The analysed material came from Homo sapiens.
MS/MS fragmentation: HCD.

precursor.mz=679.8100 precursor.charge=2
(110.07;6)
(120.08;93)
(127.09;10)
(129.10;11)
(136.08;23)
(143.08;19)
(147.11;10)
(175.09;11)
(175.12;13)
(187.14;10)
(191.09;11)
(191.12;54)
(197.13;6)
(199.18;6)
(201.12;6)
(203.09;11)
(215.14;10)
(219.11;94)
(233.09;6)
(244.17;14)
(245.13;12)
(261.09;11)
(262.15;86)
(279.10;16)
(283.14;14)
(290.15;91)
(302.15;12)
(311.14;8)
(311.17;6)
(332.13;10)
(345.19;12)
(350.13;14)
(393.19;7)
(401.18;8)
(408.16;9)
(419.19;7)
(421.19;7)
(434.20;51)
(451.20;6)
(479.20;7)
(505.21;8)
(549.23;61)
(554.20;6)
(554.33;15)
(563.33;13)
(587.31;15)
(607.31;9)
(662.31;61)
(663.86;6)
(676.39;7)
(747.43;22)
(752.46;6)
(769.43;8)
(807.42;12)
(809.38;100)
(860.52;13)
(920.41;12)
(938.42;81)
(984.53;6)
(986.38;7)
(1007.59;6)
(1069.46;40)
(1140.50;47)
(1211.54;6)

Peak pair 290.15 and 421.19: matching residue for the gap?
The spacing comes out at 131.04. That corresponds to methionine (M), residue mass 131.04.

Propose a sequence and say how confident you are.
FAAMEFLDGDSR
Probability: 90%

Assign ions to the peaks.
175.12,y1
262.15,y2
434.20,y4
549.23,y5
662.31,y6
809.38,y7
938.42,y8
1069.46,y9
1140.50,y10
1211.54,y11
219.11,b2
290.15,b3
421.19,b4
920.41,y8-H2O
191.12,a2
143.08,AA internal
175.09,AM-CO internal
203.09,AM internal
233.09,ME-CO internal
261.09,ME internal
332.13,AME internal
408.16,MEF internal
479.20,AMEF internal
120.08,imm F

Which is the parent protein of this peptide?
Copine-2 (CPNE2, Q96FN4), residues 477 to 488.

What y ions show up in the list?
y1, y2, y4, y5, y6, y7, y8, y9, y10 and y11.

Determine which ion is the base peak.
m/z 809.38 is y7: the last 7 residues (FLDGDSR), charge 1+.

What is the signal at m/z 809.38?
m/z 809.38, ion y7, the last 7 residues (FLDGDSR), charge 1+.